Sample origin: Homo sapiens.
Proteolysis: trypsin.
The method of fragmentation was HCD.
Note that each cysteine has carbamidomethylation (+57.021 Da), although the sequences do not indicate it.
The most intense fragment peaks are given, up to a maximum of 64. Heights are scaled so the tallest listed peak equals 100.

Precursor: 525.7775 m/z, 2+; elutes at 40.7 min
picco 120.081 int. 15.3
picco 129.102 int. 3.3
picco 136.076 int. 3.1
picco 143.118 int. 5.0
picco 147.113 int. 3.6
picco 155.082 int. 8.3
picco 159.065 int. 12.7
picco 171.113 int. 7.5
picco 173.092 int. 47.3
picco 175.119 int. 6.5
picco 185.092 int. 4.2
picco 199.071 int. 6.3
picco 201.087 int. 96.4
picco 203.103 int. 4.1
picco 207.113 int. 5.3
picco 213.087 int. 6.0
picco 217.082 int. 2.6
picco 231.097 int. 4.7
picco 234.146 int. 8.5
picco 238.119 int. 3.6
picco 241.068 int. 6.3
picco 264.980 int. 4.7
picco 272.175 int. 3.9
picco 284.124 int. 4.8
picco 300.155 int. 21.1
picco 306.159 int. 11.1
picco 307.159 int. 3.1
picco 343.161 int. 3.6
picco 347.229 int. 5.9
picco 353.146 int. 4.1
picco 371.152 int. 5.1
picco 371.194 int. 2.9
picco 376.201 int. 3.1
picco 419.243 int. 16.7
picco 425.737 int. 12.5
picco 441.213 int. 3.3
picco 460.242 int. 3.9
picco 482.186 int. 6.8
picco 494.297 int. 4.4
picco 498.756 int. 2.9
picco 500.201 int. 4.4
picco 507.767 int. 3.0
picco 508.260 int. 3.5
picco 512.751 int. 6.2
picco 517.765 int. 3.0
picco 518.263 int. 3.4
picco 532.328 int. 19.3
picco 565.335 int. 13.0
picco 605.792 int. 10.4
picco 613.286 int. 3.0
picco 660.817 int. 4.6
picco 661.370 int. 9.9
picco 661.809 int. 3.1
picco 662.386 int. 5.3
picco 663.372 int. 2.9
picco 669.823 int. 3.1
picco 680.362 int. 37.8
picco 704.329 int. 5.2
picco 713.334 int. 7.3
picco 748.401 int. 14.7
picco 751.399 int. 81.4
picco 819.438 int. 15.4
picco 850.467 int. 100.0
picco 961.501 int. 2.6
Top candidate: AQ[+0.9840]VADAFLSK 99%
PTMs: deamidation on Q2; Calculated mass: 1049.5393 Da; Precursor error: +1.1 ppm; Bonds covered: 8 of 9; Stretches of unproven order: A1-Q2
Assigned peaks: 850.47 y8; 201.09 b2; 751.40 y7; 173.09 a2; 680.36 y6; 300.16 b3; 120.08 immonium F; 565.34 y5; 425.74 y8(2+); 234.15 y2; 171.11 VA internal; 347.23 y3; 704.33 b7; 143.12 VA-CO internal; 494.30 y4; 147.11 y1; 129.10 y1-H2O; 376.20 y7(2+); 371.19 b4; 961.50 y9-H2O